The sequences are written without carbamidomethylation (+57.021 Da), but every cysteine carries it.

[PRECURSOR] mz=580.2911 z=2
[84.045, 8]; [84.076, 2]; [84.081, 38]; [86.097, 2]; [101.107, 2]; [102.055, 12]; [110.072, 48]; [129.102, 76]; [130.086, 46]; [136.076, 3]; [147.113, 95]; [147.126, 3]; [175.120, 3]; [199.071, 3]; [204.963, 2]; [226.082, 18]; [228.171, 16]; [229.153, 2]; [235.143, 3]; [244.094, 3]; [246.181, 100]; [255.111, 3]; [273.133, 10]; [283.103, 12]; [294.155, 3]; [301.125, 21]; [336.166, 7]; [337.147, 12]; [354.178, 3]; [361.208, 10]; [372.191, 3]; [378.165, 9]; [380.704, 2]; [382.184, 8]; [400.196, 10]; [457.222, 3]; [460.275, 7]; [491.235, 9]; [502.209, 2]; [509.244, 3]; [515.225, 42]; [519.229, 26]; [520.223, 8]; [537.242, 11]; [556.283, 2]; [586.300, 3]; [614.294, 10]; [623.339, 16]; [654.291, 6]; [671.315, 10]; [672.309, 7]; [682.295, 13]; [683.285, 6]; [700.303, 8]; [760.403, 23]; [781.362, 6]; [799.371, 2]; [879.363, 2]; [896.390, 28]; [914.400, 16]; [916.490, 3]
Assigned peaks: {"84.05": "E-18 immonium", "84.08": "K-17 immonium", "101.11": "K immonium", "102.06": "a1", "110.07": "H immonium", "129.10": "y1-18", "130.09": "y1-17", "136.08": "Y immonium", "147.11": "y1", "226.08": "b2-18", "228.17": "y2-18", "229.15": "y2-17", "244.09": "b2", "246.18": "y2", "283.10": "b3-18", "294.16": "internal GVH", "361.21": "y3", "372.19": "y6-17^2", "378.17": "internal YVD", "380.70": "y6^2", "400.20": "b7^2", "457.22": "internal GVHY", "460.28": "y4", "509.24": "a5", "515.23": "internal HYVD", "519.23": "b5-18", "520.22": "b5-17", "537.24": "b5", "623.34": "y5", "672.31": "a6", "682.30": "b6-18", "683.29": "b6-17", "700.30": "b6", "760.40": "y6", "781.36": "b7-18", "799.37": "b7", "896.39": "b8-18", "914.40": "b8", "916.49": "y8"}
Putative peptide: ENGVHYVDVK, probability 0.99
Modifications: none; Molecular formula: C51H78N14O17; Monoisotopic mass: 1158.5669 Da; Precursor error: +0.6 ppm; Intensity explained: 85%; Cleavages seen: 7 of 9; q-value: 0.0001; Protein: Filamin-A (DPMN_032751, A0A9D4RKE0); Protein's organism: Dreissena polymorpha; Residues whose order the peaks leave open: E1-N2, G3-V4

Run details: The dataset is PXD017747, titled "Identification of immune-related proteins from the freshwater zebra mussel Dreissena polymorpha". The material is from Dreissena polymorpha. Proteins were subjected to digestion with trypsin. Source instrument: Q Exactive HF.